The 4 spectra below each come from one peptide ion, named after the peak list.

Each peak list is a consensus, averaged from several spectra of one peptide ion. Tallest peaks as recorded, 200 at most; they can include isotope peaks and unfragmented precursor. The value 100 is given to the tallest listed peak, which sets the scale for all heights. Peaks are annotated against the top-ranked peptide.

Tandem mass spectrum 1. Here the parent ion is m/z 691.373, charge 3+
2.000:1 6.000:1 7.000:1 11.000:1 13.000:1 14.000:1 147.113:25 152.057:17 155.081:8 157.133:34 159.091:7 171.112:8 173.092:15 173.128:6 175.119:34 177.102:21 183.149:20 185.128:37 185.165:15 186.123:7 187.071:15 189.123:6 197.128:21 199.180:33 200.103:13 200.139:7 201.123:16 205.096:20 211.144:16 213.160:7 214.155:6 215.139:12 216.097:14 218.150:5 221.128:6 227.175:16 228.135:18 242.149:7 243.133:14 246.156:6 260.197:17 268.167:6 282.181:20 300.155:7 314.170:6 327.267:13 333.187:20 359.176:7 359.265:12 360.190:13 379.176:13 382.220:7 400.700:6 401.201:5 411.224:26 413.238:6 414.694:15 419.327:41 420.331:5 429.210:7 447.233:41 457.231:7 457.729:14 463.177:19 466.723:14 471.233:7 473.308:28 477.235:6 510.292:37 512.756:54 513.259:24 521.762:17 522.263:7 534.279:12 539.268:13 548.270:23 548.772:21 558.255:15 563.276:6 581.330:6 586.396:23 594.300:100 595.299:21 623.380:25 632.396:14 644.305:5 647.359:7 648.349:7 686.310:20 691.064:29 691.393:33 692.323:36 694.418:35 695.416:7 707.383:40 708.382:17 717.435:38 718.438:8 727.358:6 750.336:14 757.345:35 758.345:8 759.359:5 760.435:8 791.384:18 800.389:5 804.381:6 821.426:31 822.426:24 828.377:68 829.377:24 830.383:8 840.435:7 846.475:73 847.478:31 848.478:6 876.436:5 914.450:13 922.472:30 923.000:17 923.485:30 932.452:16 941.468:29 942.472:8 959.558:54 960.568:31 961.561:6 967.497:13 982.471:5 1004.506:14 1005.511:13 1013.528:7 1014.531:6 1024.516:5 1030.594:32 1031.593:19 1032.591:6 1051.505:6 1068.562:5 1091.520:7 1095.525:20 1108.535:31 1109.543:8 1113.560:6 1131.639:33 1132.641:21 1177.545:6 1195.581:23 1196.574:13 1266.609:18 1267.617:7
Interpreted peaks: 147.113: y1 +K; 260.197: y2 +L; 359.265: y3 +V; 473.308: y4 +N; 586.396: y5 +I; 717.435: y6 +M; 846.475: y7 +E; 959.558: y8 +L; 1030.594: y9 +A; 1131.639: y10 +T; 429.210: b4; 686.310: b7 +GAE; 757.345: b8 +A; 379.176: b8++; 828.377: b9 +A; 414.694: b9++; 941.468: b10 +L; 471.233: b10++; 521.762: b11++ +T; 1113.560: b12 +A; 1024.516: b11-H2O; 512.756: b11-H2O++; 548.270: b12-H2O++; 800.389: a9; 314.170: int(ALE); 359.176: int(MIN); 513.259: b11-H2O++ isotope; 522.263: b11++ isotope; 548.772: b12-H2O++ isotope; 718.438: y6 isotope; 758.345: b8 isotope; 759.359: b8 2nd isotope; 829.377: b9 isotope; 830.383: b9 2nd isotope; 847.478: y7 isotope; 848.478: y7 2nd isotope; 942.472: b10 isotope; 960.568: y8 isotope; 961.561: y8 2nd isotope; 1031.593: y9 isotope; 1032.591: y9 2nd isotope; 1132.641: y10 isotope
ID: AGNK[Carboxymethyl]GAEAALTALEMINVLK, confident, 99%

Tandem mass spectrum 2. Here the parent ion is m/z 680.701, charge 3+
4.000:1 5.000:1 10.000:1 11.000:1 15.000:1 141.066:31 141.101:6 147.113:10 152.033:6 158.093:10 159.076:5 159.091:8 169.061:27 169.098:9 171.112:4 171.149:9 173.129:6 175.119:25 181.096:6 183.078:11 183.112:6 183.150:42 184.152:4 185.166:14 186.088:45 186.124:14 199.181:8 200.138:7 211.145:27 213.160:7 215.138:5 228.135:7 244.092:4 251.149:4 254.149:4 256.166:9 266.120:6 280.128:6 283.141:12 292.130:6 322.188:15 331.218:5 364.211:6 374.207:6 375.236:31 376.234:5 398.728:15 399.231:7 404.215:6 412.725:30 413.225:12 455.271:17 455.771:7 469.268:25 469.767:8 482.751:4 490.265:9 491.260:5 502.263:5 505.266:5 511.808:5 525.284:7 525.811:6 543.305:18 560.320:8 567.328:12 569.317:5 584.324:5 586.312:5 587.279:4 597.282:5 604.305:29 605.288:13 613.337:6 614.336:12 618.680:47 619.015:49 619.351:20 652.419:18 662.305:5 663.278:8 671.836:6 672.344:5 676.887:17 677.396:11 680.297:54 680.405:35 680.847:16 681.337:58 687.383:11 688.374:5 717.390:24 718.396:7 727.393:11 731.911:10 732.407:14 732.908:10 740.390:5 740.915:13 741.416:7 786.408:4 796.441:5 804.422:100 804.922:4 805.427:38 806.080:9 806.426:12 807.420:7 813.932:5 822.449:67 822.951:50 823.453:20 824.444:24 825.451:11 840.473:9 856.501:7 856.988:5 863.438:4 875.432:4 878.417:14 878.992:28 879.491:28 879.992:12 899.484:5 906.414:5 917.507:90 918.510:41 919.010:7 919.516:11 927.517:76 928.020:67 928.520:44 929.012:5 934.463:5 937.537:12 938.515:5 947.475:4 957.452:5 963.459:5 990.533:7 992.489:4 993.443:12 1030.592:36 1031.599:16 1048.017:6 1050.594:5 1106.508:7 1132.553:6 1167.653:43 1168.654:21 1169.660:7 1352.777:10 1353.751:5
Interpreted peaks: 175.119: y1 +R; 375.236: y3 +LS; 490.265: y4 +D; 604.305: y5 +N; 717.390: y6 +I; 804.422: y7 +S; 917.507: y8 +I; 1030.592: y9 +I; 1167.653: y10 +H; 584.324: y10++; 1353.751: y11 +K[Carboxymethyl]; 619.015: y15+++; 186.088: b2 +AN; 283.141: b3 +P; 587.279: y5-NH3; 786.408: y7-H2O; 732.407: y12-H2O++; 813.932: y13-H2O++; 169.061: b2-NH3; 992.489: b8-H2O; 158.093: a2; 374.207: int(PLY); 502.263: int(PLYQ); 688.374: int(PLYQK[Carboxymethyl]); 376.234: y3 isotope; 491.260: y4 isotope; 619.351: y15+++ isotope; 718.396: y6 isotope; 732.908: y12-H2O++ isotope; 805.427: y7 isotope; 806.426: y7 2nd isotope; 807.420: y7 3rd isotope; 918.510: y8 isotope; 919.516: y8 2nd isotope; 1031.599: y9 isotope; 1168.654: y10 isotope; 1169.660: y10 2nd isotope
ID: ANPLYQK[Carboxymethyl]HIISINDLSR, confident, 99%

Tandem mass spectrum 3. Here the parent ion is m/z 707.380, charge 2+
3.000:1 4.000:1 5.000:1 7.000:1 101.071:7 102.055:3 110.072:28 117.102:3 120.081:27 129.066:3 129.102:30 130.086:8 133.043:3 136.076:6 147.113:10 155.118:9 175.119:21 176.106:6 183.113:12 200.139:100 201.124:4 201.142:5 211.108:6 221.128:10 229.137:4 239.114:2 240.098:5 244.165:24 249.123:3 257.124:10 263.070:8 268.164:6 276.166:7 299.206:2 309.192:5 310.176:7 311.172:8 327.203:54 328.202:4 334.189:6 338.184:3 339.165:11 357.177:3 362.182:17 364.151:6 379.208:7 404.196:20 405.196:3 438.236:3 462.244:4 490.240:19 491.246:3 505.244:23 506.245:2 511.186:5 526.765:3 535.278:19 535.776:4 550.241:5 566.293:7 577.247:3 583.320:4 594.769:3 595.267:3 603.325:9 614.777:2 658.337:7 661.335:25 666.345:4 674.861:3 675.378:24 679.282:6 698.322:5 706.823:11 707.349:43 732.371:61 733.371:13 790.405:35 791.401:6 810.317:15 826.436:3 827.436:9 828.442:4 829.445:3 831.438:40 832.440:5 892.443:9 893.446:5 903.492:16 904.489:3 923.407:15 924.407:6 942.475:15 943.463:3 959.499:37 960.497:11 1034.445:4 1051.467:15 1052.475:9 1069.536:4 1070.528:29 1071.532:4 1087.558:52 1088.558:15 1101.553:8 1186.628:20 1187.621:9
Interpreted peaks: 147.113: y1 +K; 244.165: y2 +P; 404.196: y3 +C[Carbamidomethyl]; 505.244: y4 +T; 661.335: y5 +K[Formyl]; 732.371: y6 +A; 831.438: y7 +V; 959.499: y8 +Q; 1087.558: y9 +Q; 1186.628: y10 +V; 327.203: b3 +NLV; 583.320: b5 +QQ; 129.102: y1-H2O; 130.086: y1-NH3; 942.475: y8-NH3; 1070.528: y9-NH3; 535.278: y9-H2O++; 211.108: b2-NH3; 309.192: b3-H2O; 310.176: b3-NH3; 438.236: b4-NH3; 566.293: b5-NH3; 200.139: a2; 299.206: a3; 257.124: int(QQ); 101.071: Imm-Q; 133.043: Imm-C(cam); 201.142: a2 isotope; 328.202: b3 isotope; 405.196: y3 isotope; 506.245: y4 isotope; 535.776: y9-H2O++ isotope; 733.371: y6 isotope; 832.440: y7 isotope; 943.463: y8-NH3 isotope; 960.497: y8 isotope; 1071.532: y9-NH3 isotope; 1088.558: y9 isotope; 1187.621: y10 isotope
ID: NLVQQVAK[Formyl]TC[Carbamidomethyl]PK, confident, 99%

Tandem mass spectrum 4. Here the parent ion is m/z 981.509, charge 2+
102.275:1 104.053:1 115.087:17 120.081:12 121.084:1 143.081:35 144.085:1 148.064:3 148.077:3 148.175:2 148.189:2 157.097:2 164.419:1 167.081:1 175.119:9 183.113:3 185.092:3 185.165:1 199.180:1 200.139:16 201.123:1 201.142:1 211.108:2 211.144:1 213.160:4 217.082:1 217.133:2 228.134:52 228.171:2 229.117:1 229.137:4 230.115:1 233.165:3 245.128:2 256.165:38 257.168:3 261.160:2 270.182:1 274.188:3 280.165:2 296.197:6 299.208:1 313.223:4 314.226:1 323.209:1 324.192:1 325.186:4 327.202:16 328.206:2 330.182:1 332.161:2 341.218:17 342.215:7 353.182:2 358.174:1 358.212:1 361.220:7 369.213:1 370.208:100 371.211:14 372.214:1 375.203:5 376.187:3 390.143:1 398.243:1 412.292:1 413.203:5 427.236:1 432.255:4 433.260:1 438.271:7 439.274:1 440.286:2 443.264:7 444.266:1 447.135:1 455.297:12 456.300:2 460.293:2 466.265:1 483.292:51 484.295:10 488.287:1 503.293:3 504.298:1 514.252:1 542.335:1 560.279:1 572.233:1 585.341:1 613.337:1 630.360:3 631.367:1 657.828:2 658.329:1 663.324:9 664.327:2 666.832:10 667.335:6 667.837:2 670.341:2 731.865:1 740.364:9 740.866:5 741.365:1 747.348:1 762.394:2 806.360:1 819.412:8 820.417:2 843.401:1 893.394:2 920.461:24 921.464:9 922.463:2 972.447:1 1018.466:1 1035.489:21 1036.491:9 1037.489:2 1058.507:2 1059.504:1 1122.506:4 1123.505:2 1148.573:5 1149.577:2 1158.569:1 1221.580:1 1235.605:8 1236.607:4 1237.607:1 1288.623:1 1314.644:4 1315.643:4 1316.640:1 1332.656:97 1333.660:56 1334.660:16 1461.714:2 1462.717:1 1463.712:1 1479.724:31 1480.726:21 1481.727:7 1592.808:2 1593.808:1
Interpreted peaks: 175.119: y1 +R; 274.188: y2 +V; 361.220: y3 +S; 432.255: y4 +A; 503.293: y5 +A; 663.324: y6 +C[Carbamidomethyl]; 762.394: y7 +V; 819.412: y8 +G; 920.461: y9 +T; 1035.489: y10 +D; 1148.573: y11 +I; 1235.605: y12 +S; 1332.656: y13 +P; 666.832: y13++; 1479.724: y14 +F; 740.364: y14++; 1592.808: y15 +I; 143.081: b1 +[Carbamyl]-V; 256.165: b2 +L; 370.208: b3 +N; 483.292: b4 +I; 630.360: b5 +F; 1018.466: y10-NH3; 1314.644: y13-H2O; 657.828: y13-H2O++; 1461.714: y14-H2O; 353.182: b3-NH3; 466.265: b4-NH3; 613.337: b5-NH3; 115.087: a1; 228.171: a2; 342.215: a3; 455.297: a4; 157.097: int(GV); 167.081: int(PS-H2O); 183.113: int(SI-H2O); 185.092: int(PS); 200.139: int(LN-CO); 201.123: int(SI); 217.082: int(DT); 217.133: int(FP-CO); 228.134: int(LN); 229.117: int(ID); 230.115: int(AAS); 233.165: int(IF-CO); 245.128: int(FP); 261.160: int(IF); 332.161: int(FPS); 341.218: int(LNI); 358.212: int(IFP); 375.203: int(NIF); 390.143: int(C[Carbamidomethyl]AAS); 413.203: int(PSID); 488.287: int(LNIF); 514.252: int(PSIDT); 120.081: Imm-F; 121.084: Imm-F isotope; 144.085: b1 isotope; 201.142: int(LN-CO) isotope; 229.137: int(LN) isotope; 257.168: b2 isotope; 371.211: b3 isotope; 372.214: b3 2nd isotope; 433.260: y4 isotope; 456.300: a4 isotope; 484.295: b4 isotope; 504.298: y5 isotope; 631.367: b5 isotope; 658.329: y13-H2O++ isotope; 664.327: y6 isotope; 667.335: y13++ isotope; 667.837: y13++ 2nd isotope; 740.866: y14++ isotope; 741.365: y14++ 2nd isotope; 820.417: y8 isotope; 921.464: y9 isotope; 922.463: y9 2nd isotope; 1036.491: y10 isotope; 1037.489: y10 2nd isotope; 1149.577: y11 isotope; 1236.607: y12 isotope; 1237.607: y12 2nd isotope; 1315.643: y13-H2O isotope; 1316.640: y13-H2O 2nd isotope; 1333.660: y13 isotope; 1334.660: y13 2nd isotope; 1462.717: y14-H2O isotope; 1463.712: y14-H2O 2nd isotope; 1480.726: y14 isotope; 1481.727: y14 2nd isotope; 1593.808: y15 isotope
ID: [Carbamyl]-VLNIFPSIDTGVC[Carbamidomethyl]AASVR, confident, 99%

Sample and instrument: Organism of origin: Escherichia coli. The method of fragmentation was HCD.